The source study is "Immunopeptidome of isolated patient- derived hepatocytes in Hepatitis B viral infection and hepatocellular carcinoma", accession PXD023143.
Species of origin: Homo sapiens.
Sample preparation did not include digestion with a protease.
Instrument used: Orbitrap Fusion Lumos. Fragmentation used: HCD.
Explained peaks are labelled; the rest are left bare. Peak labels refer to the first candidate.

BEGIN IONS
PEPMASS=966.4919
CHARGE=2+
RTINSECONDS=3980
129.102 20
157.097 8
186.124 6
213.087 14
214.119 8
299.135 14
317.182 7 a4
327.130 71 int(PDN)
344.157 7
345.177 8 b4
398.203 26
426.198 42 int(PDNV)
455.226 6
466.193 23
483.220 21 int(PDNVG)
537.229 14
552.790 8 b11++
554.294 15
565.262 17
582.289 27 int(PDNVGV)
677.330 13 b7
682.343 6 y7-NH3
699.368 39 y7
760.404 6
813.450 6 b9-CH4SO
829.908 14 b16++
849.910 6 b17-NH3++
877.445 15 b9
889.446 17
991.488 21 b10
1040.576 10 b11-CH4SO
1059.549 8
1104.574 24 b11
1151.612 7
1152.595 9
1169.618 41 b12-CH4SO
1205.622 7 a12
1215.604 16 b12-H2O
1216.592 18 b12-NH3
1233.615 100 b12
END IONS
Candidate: SSGLKGM[+15.9949]SLNLEPDNVGVV - 90%
Molecular formula: C81H138N22O30S | Monoisotopic mass: 1930.9670 Da | Bond coverage: 7 of 18 | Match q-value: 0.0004 | Source protein: ATP synthase F(1) complex subunit alpha, mitochondrial (ATP5F1A, P25705) | Residues: 99-117 | Observed mass: 1930.969 Da